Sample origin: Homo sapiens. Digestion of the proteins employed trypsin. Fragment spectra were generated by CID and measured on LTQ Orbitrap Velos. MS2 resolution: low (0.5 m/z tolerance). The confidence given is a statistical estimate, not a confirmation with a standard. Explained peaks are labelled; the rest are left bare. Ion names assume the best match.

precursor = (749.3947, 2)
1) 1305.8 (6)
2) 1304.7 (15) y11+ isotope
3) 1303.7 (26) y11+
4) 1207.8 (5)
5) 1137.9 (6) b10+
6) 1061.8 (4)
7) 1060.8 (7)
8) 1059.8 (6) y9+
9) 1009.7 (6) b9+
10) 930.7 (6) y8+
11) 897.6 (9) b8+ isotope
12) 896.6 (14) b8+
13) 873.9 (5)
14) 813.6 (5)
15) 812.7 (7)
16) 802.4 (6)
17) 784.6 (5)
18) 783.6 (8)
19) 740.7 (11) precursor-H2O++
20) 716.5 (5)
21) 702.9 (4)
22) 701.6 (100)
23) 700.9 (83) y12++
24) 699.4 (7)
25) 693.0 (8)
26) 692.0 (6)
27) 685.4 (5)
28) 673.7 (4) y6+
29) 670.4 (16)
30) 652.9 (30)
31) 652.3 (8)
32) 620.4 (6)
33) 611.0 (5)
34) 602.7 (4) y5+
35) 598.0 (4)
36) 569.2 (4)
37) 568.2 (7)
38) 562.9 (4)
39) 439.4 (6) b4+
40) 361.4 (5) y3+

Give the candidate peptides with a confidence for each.
PPPFEQEALQTLK
Posterior probability: 99%

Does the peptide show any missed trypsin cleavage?
No missed sites.

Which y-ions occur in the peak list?
y3, y5, y6, y8, y9, y11 and y12.

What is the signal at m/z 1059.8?
m/z 1059.8 corresponds to y9+, i.e. the last 9 residues (EQEALQTLK), charge 1+.